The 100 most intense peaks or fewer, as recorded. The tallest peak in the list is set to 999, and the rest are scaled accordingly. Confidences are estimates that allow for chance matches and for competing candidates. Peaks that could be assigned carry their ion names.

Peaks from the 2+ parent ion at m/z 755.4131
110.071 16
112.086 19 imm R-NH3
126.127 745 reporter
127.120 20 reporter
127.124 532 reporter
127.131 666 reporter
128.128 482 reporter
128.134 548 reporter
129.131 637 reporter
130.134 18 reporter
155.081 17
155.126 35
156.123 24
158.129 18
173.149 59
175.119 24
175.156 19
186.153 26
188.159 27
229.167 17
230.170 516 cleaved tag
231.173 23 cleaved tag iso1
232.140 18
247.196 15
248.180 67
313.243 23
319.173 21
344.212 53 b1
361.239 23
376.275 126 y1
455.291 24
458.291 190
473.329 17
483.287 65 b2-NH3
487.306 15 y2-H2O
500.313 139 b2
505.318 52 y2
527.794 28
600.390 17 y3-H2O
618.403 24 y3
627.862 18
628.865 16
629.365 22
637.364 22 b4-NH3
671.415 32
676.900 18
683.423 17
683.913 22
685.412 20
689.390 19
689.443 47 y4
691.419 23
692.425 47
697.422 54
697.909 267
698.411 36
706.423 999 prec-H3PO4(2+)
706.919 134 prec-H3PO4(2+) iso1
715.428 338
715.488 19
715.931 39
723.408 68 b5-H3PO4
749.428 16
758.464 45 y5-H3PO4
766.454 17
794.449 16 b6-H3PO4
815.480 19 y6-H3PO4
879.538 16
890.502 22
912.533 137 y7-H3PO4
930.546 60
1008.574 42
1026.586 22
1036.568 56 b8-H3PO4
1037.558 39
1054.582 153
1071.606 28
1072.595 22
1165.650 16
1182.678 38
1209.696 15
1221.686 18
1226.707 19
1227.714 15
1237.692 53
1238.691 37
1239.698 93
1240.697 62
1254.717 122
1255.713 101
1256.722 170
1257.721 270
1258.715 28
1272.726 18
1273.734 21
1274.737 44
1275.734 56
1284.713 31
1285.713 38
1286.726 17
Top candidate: (tmt)-NRPGS(ph)ALEK(tmt) - 99%
PTMs: a TMT 6/10/11-plex tag on the N-terminus, phosphorylation on S5 and a TMT 6/10/11-plex tag on K9; Precursor mass error: -0.1 ppm; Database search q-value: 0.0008; Protein's organism: Homo sapiens; Measured neutral mass: 1508.812 Da

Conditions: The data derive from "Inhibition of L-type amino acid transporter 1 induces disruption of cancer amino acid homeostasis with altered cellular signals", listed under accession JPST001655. The sample derives from Homo sapiens. Conditions of this sample: material: biliary tract cancer cells; strain: KKU-100; time: 15 min; extract: Fe(III)-IMAC phosphopeptide enrichment. Enzymatic digestion was performed using trypsin. The spectra were recorded on Q Exactive.